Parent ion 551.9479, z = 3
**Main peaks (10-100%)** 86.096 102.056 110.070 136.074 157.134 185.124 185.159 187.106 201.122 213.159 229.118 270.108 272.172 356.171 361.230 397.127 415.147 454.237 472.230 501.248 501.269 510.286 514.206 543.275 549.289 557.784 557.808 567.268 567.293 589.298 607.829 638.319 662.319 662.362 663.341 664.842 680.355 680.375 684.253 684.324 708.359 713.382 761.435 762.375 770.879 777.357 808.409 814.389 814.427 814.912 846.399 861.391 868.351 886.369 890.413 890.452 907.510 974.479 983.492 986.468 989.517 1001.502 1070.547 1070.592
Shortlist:
#1 IDAFHYVQLGTAYR | very strong, 99%
Modified residues: none; Formula: C77H112N20O21; Calculated monoisotopic mass: 1652.8311 Da; Error: -5.6 ppm; Share of listed intensity explained: 28%; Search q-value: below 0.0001; Neutral mass: 1652.822 Da
Annotated peaks:
imm L/I 86.096
imm H 110.070
imm Y 136.074
a2 201.122
b2 229.118
internal-AFH 356.171
y5 567.293
y6-H2O 662.362
y6-NH3 663.341
y6 680.375
y13-NH3^2 762.375
y13^2 770.879
b7 846.399
y8 907.510
b8 974.479
y9 1070.547

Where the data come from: This one is from Homo sapiens. Conditions of this sample: strain: induced pluripotent stem cell line 606A1, passage 46; material: cell lysate. Cleavage enzyme: trypsin. Acquisition instrument: TripleTOF 5600.